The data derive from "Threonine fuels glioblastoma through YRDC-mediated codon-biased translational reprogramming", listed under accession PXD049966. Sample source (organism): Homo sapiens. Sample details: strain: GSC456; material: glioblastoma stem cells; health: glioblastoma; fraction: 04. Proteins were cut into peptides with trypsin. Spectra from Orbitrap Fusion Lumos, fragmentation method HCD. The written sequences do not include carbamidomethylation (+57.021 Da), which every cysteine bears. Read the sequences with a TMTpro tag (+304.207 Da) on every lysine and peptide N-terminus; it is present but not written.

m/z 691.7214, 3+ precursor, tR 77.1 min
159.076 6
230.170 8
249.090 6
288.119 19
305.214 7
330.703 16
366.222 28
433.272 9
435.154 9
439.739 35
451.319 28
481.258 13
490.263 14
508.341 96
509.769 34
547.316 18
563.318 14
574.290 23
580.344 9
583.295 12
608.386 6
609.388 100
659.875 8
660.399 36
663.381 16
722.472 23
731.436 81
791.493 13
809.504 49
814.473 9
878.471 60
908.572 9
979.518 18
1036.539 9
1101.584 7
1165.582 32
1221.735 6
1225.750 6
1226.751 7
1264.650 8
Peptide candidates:
* QNLAM[+15.9949]TGEVSLTGK | almost certain
Formula: C76[13C]14H155N19[15N]4O29S
Calculated monoisotopic mass: 2072.1433 Da
Precursor mass error: -0.4 ppm
Intensity explained: 72%
Bond coverage: 13 of 13
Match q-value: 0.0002
Species: Homo sapiens
Measured neutral mass: 2072.142 Da
Order not shown by the fragments: none
Annotation: [(609.388, "y3"), (508.341, "y2"), (731.436, "b4"), (878.471, "b5"), (809.504, "y5"), (660.399, "b3"), (1165.582, "b8"), (451.319, "y1"), (722.472, "y4"), (288.119, "int(TGE)"), (979.518, "b6"), (547.316, "b2"), (791.493, "y5-H2O"), (908.572, "y6"), (435.154, "int(M[+15.9949]TGE)"), (814.473, "b5-CH4SO"), (433.272, "b1"), (1036.539, "b7"), (1264.650, "b9"), (1101.584, "b8-CH4SO"), (305.214, "whole tag"), (249.090, "int(M[+15.9949]T)"), (159.076, "int(TG)")]